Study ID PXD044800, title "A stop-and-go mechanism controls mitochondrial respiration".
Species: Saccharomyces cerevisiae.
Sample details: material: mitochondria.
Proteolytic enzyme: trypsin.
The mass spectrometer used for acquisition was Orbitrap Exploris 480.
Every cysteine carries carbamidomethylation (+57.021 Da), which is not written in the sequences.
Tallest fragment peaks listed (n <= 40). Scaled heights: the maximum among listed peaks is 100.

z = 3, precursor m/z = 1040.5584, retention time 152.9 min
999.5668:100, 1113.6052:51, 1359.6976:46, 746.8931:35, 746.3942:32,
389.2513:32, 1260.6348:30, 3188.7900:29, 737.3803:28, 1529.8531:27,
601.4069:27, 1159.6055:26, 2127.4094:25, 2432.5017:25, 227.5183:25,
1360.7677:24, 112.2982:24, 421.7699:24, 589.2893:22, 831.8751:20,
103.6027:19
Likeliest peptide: DGPALHLTASTISGLGVAVVM(ox)NPWDVILTR
Estimated probability: 0.60
Peaks accounted for: y3 (389.2513), y5 (601.4069), y8 (999.5668), y9 (1113.6052), y10 (1260.6348), y11 (1359.6976), b16^2 (746.3942), b12-H2O (1159.6055), b16-H2O^2 (737.3803), b16^2 M+1 (746.8931)